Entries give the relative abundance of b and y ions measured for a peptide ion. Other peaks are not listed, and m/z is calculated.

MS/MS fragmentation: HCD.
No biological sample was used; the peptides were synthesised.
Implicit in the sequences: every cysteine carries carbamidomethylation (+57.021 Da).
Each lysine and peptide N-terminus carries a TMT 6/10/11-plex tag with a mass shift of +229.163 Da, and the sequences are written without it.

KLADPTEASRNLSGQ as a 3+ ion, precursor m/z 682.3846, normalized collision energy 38
147.076 [30] y1, 204.098 [20] y2, 294.218 [50] b1(2+), 350.760 [50] b2(2+), 386.278 [70] b3(2+), 443.792 [999] b4(2+), 542.842 [10] b6(2+), 587.428 [10] b1, 607.363 [30] b7(2+), 642.882 [20] b8(2+)
761.390 [10] y7, 832.427 [30] y8, 886.576 [30] b4, 961.470 [20] y9, 1062.517 [10] y10, 1159.570 [170] y11

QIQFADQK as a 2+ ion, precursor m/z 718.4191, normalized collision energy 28
358.229 [569] b1, 376.276 [150] y1, 471.313 [320] b2, 504.334 [999] y2, 599.371 [270] b3, 619.361 [140] y3, 690.398 [210] y4, 746.440 [170] b4, 817.477 [100] b5, 837.467 [210] y5
932.504 [539] b6, 965.525 [180] y6, 1060.562 [60] b7, 1078.609 [240] y7

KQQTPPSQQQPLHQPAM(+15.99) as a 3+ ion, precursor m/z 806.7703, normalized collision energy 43
166.053 [490] y1, 237.090 [529] y2, 294.218 [60] b1(2+), 334.143 [559] y3, 358.247 [230] b2(2+), 422.276 [589] b3(2+), 462.202 [30] y4, 472.800 [999] b4(2+), 521.326 [120] b5(2+), 569.853 [50] b6(2+)
587.428 [340] b1, 599.261 [30] y5, 613.369 [529] b7(2+), 677.398 [749] b8(2+), 715.487 [260] b2, 741.427 [799] b9(2+), 805.457 [639] b10(2+), 809.397 [30] y7, 843.545 [410] b3, 910.525 [60] b12(2+)
944.593 [609] b4, 1225.730 [50] b7, 1353.789 [60] b8, 1481.848 [40] b9

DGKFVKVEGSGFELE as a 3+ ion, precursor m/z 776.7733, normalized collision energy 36
148.060 [999] y1, 261.145 [999] y2, 345.197 [719] b1, 380.242 [120] b3(2+), 390.187 [40] y3, 402.219 [40] b2, 453.776 [160] b4(2+), 503.310 [200] b5(2+), 681.939 [440] b6(2+), 731.473 [240] b7(2+)
759.477 [80] b3, 795.995 [360] b8(2+), 824.505 [120] b9(2+), 868.021 [200] b10(2+), 896.532 [519] b11(2+), 906.545 [80] b4, 970.066 [440] b12(2+), 992.561 [120] y14(2+), 1005.613 [80] b5, 1034.588 [799] b13(2+)

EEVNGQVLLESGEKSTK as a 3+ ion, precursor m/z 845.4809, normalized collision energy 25
359.213 [166] b1, 376.276 [333] y1, 461.310 [666] y4(2+), 477.323 [166] y2, 488.255 [333] b2, 554.342 [333] y6(2+), 564.355 [333] y3, 587.324 [333] b3, 597.858 [999] y7(2+), 701.367 [166] b4
775.464 [333] y10(2+), 886.447 [333] b6, 917.538 [166] y13(2+), 974.559 [666] y14(2+), 985.515 [333] b7, 986.044 [500] b14(2+), 1024.094 [666] y15(2+), 1029.560 [333] b15(2+), 1080.083 [333] b16(2+), 1088.615 [500] y16(2+)
1098.599 [166] b8, 1107.677 [166] y6, 1194.709 [166] y7, 1323.752 [166] y8, 1340.726 [333] b10

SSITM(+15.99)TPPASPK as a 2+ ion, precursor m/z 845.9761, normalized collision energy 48
317.202 [579] b1, 376.276 [250] y1, 404.234 [879] b2, 413.255 [10] y6(2+), 473.328 [999] y2, 517.318 [370] b3, 560.361 [190] y3, 618.366 [380] b4, 631.398 [60] y4, 728.450 [140] y5
765.401 [20] b5, 825.503 [190] y6, 926.551 [10] y7

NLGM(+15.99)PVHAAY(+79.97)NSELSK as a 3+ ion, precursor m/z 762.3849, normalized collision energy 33
344.213 [110] b1, 376.276 [370] y1, 457.297 [70] b2, 463.308 [689] y2, 497.771 [999] b7(2+), 514.319 [160] b3, 533.289 [699] b8(2+), 568.808 [440] b9(2+), 576.392 [500] y3, 646.310 [50] y9(2+)
661.354 [569] b4, 690.323 [320] b10(2+), 705.434 [320] y4, 714.840 [579] y10(2+), 747.344 [250] b11(2+), 790.860 [80] b12(2+), 792.466 [450] y5, 812.900 [250] y12(2+), 855.381 [130] b13(2+), 857.475 [400] b6
906.509 [320] y6, 911.923 [80] b14(2+), 914.929 [50] y14(2+), 955.439 [180] b15(2+), 994.534 [110] b7, 1149.539 [220] y7, 1220.576 [320] y8, 1291.613 [250] y9, 1428.672 [90] y10

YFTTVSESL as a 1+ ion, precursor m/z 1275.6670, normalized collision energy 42
132.102 [20] y1, 219.134 [20] y2, 393.234 [999] b1, 540.302 [500] b2, 641.350 [370] b3, 742.397 [170] b4, 841.466 [20] b5, 928.498 [20] b6

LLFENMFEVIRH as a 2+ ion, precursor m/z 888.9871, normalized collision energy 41
156.077 [739] y1, 312.178 [90] y2, 343.254 [999] b1, 425.262 [60] y3, 456.338 [539] b2, 524.330 [110] y4, 603.407 [240] b3, 732.449 [240] b4, 800.441 [60] y6, 811.452 [30] b11(2+)
846.492 [490] b5, 931.482 [50] y7, 977.533 [290] b6, 1045.525 [100] y8, 1124.601 [130] b7, 1174.567 [60] y9, 1253.644 [180] b8, 1321.636 [80] y10, 1352.712 [40] b9, 1434.720 [80] y11
1465.796 [40] b10